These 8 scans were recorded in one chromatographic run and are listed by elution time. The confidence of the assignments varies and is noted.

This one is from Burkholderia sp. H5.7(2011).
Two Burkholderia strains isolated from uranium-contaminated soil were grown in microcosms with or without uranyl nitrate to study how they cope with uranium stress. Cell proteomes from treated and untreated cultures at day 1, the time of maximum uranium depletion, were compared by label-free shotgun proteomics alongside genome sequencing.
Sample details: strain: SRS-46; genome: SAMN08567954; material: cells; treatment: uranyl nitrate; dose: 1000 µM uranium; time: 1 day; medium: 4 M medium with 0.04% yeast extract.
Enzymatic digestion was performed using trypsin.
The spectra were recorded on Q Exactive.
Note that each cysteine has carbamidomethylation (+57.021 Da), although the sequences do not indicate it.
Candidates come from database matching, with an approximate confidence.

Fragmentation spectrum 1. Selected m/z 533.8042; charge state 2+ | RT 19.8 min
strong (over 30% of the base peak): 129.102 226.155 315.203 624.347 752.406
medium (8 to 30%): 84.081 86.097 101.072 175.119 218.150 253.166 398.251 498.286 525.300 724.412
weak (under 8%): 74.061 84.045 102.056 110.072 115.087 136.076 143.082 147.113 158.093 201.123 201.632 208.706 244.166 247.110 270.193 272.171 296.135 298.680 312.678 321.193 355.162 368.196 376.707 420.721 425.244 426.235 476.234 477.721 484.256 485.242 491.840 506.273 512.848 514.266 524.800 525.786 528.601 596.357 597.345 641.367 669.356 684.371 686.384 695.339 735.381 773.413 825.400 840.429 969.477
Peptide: LRQPEQPKA
Certainty: probable
Runners-up: n/a
Mass error: +0.7 ppm
Annotation: 752.406 -> b6; 226.155 -> int(PK); 624.347 -> b5; 315.203 -> y3; 724.412 -> a6; 86.097 -> imm L/I; 84.081 -> imm K-NH3; 398.251 -> b3; 101.072 -> imm Q; 253.166 -> b2-NH3; 218.150 -> y2; 270.193 -> b2; 201.123 -> y2-NH3; 376.707 -> b6++; 84.045 -> imm E-H2O; 368.196 -> b6-NH3++; 355.162 -> int(QPE); 735.381 -> b6-NH3; 312.678 -> b5++; 426.235 -> y4-NH3; 669.356 -> y6; 524.800 -> precursor-H2O++; 102.056 -> imm E

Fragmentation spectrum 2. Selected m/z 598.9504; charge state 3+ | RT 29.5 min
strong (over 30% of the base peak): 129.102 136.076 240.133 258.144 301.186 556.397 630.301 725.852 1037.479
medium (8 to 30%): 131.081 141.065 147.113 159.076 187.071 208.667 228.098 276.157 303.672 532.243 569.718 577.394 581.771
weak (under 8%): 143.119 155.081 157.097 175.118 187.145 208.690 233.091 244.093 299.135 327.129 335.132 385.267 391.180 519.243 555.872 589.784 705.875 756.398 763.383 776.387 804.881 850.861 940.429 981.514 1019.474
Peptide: ADGTGVEKPGDYTLDEK
Certainty: confident
Runners-up: n/a
Mass error: -1.4 ppm
Annotation: 136.076 -> imm Y; 129.102 -> y1-H2O; 1037.479 -> y9; 725.852 -> y13++; 258.144 -> y2-H2O; 276.157 -> y2; 159.076 -> a2; 187.071 -> b2; 147.113 -> y1; 940.429 -> y8; 804.881 -> y15++; 391.180 -> y3; 244.093 -> b3; 519.243 -> y9++; 1019.474 -> y9-H2O; 155.081 -> int(PG); 776.387 -> y14++; 327.129 -> b4-H2O; 157.097 -> int(GV)

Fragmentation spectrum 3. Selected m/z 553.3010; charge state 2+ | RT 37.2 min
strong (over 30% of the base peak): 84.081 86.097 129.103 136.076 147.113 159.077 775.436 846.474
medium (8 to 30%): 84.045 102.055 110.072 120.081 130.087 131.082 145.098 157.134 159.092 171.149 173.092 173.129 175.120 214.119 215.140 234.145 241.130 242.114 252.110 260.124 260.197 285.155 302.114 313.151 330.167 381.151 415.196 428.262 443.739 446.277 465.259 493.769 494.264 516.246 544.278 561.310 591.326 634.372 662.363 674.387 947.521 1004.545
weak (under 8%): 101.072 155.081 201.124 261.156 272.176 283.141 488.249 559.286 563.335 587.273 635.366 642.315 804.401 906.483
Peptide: TGTATIDWIK
Certainty: confident
Runners-up: n/a
Mass error: +5.4 ppm
Annotation: 86.097 -> imm L/I; 775.436 -> y6; 147.113 -> y1; 159.077 -> b2; 129.103 -> y1-H2O; 846.474 -> y7; 84.081 -> imm K-NH3; 674.387 -> y5; 446.277 -> y3; 130.087 -> y1-NH3; 242.114 -> b3-H2O; 131.082 -> a2; 465.259 -> y8-H2O++; 260.124 -> b3; 173.092 -> int(TA); 493.769 -> y9-H2O++; 494.264 -> y9-NH3++; 159.092 -> imm W; 145.098 -> int(TA-CO); 260.197 -> y2; 313.151 -> b4-H2O; 330.167 -> int(TID); 302.114 -> int(DW); 947.521 -> y8; 415.196 -> int(IDW); 215.140 -> int(TI); 544.278 -> y4-NH3; 516.246 -> int(TIDW); 1004.545 -> y9; 155.081 -> int(TA-H2O); 642.315 -> b7-H2O

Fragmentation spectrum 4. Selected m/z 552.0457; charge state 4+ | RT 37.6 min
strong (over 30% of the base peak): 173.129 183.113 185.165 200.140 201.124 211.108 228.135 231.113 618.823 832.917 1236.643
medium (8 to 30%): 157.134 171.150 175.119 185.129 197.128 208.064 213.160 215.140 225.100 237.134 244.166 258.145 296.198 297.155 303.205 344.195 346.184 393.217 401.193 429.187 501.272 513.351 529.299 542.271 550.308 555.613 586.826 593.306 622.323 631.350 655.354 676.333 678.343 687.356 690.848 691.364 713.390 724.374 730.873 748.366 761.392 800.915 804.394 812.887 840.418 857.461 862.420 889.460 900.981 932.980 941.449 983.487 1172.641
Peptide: LNLSLGFSHPVVHQM[Oxidation]PEGVK
Certainty: confident
Runners-up: n/a
Mass error: +5.7 ppm
Annotation: 228.135 -> b2; 200.140 -> a2; 832.917 -> y15++; 618.823 -> y11++; 211.108 -> b2-NH3; 1236.643 -> y11; 800.915 -> y15-CH4SO++; 593.306 -> y16+++; 555.613 -> y15+++; 529.299 -> y5; 804.394 -> y7; 1172.641 -> y11-CH4SO; 586.826 -> y11-CH4SO++; 932.980 -> y17++; 303.205 -> y3; 900.981 -> y17-CH4SO++; 730.873 -> y13++; 687.356 -> y12++; 941.449 -> y8; 296.198 -> int(PVV); 429.187 -> int(GFSH); 857.461 -> y16-CH4SO++; 889.460 -> y16++; 622.323 -> y17+++; 258.145 -> int(SLG); 678.343 -> y12-H2O++; 676.333 -> y6; 655.354 -> y12-CH4SO++

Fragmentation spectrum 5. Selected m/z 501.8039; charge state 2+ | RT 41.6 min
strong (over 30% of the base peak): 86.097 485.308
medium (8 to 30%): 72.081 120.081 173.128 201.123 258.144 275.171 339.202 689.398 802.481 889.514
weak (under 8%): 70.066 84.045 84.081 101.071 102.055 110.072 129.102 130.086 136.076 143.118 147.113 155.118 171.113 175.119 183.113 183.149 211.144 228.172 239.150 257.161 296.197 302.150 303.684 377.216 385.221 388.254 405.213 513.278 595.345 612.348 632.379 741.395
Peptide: LSLGFPLQK
Certainty: possible
Runners-up: LSLGFPIQK, possible
These differ only by I and L, which have the same mass.
Annotation for the first candidate: 86.097 -> imm L/I; 485.308 -> y4; 173.128 -> a2; 689.398 -> y6; 201.123 -> b2; 802.481 -> y7; 889.514 -> y8; 120.081 -> imm F; 339.202 -> int(PLQ); 275.171 -> y2; 258.144 -> y2-NH3; 70.066 -> imm P; 632.379 -> y5; 129.102 -> y1-H2O; 147.113 -> y1; 257.161 -> y2-H2O; 183.149 -> int(PL-CO); 183.113 -> b2-H2O; 84.081 -> imm K-NH3; 296.197 -> b3-H2O; 84.045 -> imm Q-NH3; 130.086 -> y1-NH3; 211.144 -> int(PL); 171.113 -> int(LG); 143.118 -> int(LG-CO); 302.150 -> int(GFP); 101.071 -> imm Q; 388.254 -> y3; 405.213 -> int(SLGF)

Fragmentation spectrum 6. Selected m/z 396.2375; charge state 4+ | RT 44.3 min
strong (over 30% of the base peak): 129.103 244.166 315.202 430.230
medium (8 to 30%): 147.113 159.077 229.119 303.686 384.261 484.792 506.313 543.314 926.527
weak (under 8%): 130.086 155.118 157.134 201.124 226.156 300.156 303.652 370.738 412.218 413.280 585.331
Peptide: KAAIKDLLDAIDAPK
Certainty: confident
Runners-up: n/a
Mass error: +4.5 ppm
Annotation: 244.166 -> y2; 430.230 -> y4; 129.103 -> y1-H2O; 315.202 -> y3; 147.113 -> y1; 384.261 -> b4; 229.119 -> int(DL); 484.792 -> b9++; 543.314 -> y5; 226.156 -> y2-H2O; 370.738 -> b7++; 412.218 -> y4-H2O; 201.124 -> int(DL-CO); 130.086 -> y1-NH3; 300.156 -> int(LDA)

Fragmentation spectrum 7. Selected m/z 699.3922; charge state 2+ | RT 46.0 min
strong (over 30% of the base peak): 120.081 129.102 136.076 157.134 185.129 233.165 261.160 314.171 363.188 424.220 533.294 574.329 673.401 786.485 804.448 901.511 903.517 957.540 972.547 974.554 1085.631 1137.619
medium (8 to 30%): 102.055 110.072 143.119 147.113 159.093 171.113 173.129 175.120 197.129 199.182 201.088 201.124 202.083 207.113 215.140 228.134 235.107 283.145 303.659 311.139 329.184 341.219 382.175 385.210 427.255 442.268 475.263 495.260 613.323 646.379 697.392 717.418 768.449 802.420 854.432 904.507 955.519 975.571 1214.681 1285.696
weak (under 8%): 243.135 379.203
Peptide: LFYAVSALGISEK
Certainty: confident
Runners-up: n/a
Mass error: +6.9 ppm
Annotation: 804.448 -> y8; 233.165 -> a2; 120.081 -> imm F; 261.160 -> b2; 136.076 -> imm Y; 1137.619 -> y11; 974.554 -> y10; 903.517 -> y9; 533.294 -> y5; 363.188 -> y3; 129.102 -> y1-H2O; 424.220 -> b3; 235.107 -> int(YA); 717.418 -> y7; 646.379 -> y6; 495.260 -> b4; 147.113 -> y1; 207.113 -> int(YA-CO); 382.175 -> int(FYA); 143.119 -> int(AV-CO); 173.129 -> int(IS-CO); 201.124 -> int(IS); 283.145 -> int(FY-CO); 102.055 -> imm E; 329.184 -> int(AVSA); 311.139 -> int(FY); 171.113 -> int(AV)
Probably mixed in: LAELADLVVNRVS (2+, m/z 699.90): 185.129 -> b2; 314.171 -> b3; 427.255 -> b4; 475.263 -> y4; 574.329 -> y5; 613.323 -> b6; 673.401 -> y6; 786.485 -> y7; 901.511 -> y8; 972.547 -> y9; 1085.631 -> y10; 1214.681 -> y11

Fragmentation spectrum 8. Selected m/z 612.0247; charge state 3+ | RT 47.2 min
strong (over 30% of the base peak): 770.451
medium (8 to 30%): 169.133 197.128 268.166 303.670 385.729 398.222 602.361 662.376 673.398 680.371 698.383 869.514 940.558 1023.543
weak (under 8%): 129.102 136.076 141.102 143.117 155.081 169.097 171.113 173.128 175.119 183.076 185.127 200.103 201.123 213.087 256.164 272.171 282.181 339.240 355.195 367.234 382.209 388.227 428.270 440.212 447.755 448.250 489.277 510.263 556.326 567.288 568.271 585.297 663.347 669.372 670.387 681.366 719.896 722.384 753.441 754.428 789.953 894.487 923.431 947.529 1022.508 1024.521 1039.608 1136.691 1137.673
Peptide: QAAVAGGIPVTVPALTVNR
Certainty: probable
Runners-up: n/a
Mass error: +2.7 ppm; From protein: Acetyl-CoA acetyltransferase (WJ35_21195, A0A1B4LK76); Residues: 70-88
Annotation: 770.451 -> y7; 268.166 -> int(GIP); 385.729 -> y7++; 197.128 -> int(PV); 602.361 -> y5; 169.133 -> int(PV-CO); 673.398 -> y6; 869.514 -> y8; 169.097 -> int(PA); 175.119 -> y1; 489.277 -> y4; 367.234 -> int(GIPV); 141.102 -> int(PA-CO); 143.117 -> int(AV-CO); 200.103 -> b2; 183.076 -> b2-NH3; 388.227 -> y3; 201.123 -> int(VT); 282.181 -> int(PAL); 947.529 -> b11-H2O; 185.127 -> int(AL); 173.128 -> int(VT-CO); 171.113 -> int(AV)